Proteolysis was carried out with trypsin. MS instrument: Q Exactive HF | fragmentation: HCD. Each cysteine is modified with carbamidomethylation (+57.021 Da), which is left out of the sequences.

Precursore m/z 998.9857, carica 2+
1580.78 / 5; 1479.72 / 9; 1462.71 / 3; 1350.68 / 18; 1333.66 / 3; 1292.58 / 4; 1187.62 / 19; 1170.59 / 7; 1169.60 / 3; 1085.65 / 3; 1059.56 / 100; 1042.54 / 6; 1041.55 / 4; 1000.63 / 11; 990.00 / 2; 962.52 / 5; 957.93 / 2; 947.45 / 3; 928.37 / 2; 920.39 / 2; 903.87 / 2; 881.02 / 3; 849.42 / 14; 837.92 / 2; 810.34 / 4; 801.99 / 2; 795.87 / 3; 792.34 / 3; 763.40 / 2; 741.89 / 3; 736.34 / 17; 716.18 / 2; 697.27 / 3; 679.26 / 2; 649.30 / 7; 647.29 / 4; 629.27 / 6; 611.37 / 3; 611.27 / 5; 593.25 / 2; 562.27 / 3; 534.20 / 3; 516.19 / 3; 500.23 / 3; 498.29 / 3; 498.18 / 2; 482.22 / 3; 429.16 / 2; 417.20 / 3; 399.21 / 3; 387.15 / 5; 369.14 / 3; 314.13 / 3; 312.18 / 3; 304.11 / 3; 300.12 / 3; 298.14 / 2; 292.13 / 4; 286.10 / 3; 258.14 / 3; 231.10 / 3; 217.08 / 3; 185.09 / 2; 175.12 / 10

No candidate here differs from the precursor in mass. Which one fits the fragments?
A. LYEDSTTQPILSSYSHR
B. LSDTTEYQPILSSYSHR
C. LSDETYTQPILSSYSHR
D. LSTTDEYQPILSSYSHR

Answer B: LSDTTEYQPILSSYSHR. Matching the b and y ions to the spectrum gives 11 for A, 16 for B, 11 for C and 14 for D.

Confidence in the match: 0.99
Fragment matches:
175.12	y1
217.08	internal DT
231.10	internal TE
286.10	internal SDT-H2O
292.13	internal YQ
298.14	b3-H2O
304.11	internal SDT
312.18	y2
399.21	y3
417.20	b4
498.29	internal PILSS
500.23	b5-H2O
562.27	y4
629.27	b6-H2O
647.29	b6
649.30	y5
736.34	y6
792.34	b7-H2O
810.34	b7
849.42	y7
920.39	b8-H2O
962.52	y8
1041.55	y9-H2O
1042.54	y9-NH3
1059.56	y9
1169.60	y10-H2O
1170.59	y10-NH3
1187.62	y10
1333.66	y11-NH3
1350.68	y11
1462.71	y12-NH3
1479.72	y12
1580.78	y13